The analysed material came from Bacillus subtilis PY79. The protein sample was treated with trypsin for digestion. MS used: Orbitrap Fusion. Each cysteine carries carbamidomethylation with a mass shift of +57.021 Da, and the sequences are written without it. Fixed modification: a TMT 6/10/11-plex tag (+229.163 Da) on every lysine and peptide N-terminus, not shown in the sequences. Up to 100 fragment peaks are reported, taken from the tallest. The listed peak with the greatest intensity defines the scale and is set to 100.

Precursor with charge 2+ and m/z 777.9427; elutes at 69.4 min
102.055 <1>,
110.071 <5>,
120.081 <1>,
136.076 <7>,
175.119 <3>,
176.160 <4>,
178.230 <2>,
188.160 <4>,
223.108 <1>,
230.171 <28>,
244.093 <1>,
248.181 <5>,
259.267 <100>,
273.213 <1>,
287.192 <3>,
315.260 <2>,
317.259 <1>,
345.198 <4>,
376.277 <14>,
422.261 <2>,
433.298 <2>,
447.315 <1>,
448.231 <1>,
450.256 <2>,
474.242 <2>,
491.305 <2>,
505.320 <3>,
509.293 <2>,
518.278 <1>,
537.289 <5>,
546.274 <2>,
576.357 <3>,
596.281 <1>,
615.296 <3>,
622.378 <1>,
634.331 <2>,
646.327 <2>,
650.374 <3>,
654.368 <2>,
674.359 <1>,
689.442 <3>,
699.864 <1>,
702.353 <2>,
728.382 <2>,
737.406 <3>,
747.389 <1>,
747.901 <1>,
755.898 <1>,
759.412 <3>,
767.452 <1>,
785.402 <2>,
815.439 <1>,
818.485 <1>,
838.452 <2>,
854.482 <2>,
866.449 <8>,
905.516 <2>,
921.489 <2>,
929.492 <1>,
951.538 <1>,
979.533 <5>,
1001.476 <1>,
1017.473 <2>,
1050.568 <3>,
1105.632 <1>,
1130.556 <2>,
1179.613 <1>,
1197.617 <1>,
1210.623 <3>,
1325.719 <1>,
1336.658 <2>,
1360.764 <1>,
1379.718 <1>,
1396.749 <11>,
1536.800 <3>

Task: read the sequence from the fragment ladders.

Converting the precursor at m/z 777.9427 (2+) to neutral mass gives 1553.871 Da.

y-ion series, C-terminus onward, starting at 19.018 (water plus a proton):
y1 376.277: +357.259 = K(+229.16)
y2 505.320: +129.043 = E
y3 576.357: +71.037 = A
y4 689.442: +113.085 = L/I
y5 818.485: +129.043 = E
y6 905.516: +87.031 = S
y8 1105.632: +200.116 = a gap (could be L/I + S, or T + V, in either order)
Remainder from the last y ion to MH+: 449.25 = a gap (could be G + Y, after taking off the terminal +229.16, in either order)

b series, read from the N-terminus, starting from a proton (1.007):
b1 287.192: +286.185 = G with the terminal +229.16
b2 450.256: +163.064 = Y
b3 537.289: +87.033 = S
b4 650.374: +113.085 = L/I
b5 737.406: +87.032 = S
b6 866.449: +129.043 = E
b7 979.533: +113.084 = L/I
b8 1050.568: +71.035 = A
b9 1179.613: +129.045 = E
From the end of the b ladder to the whole peptide (MH+, less water): 357.25 = K(+229.16)

The match is GYSLSELAEK (calculated mass 1553.871 Da). The masses do not tell L from I, so that choice is not read from the ladders.

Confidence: near certain
Interpreted peaks: 376.277 y1 +K, 505.320 y2 +E, 576.357 y3 +A, 689.442 y4 +L, 818.485 y5 +E, 905.516 y6 +S, 1105.632 y8 +SL, 287.192 b1 +G, 450.256 b2 +Y, 537.289 b3 +S, 650.374 b4 +L, 737.406 b5 +S, 866.449 b6 +E, 979.533 b7 +L, 1050.568 b8 +A, 1179.613 b9 +E, 422.261 a2, 509.293 a3, 622.378 a4, 838.452 a6, 951.538 a7, 102.055 imm(E), 136.076 imm(Y), 230.171 tag ion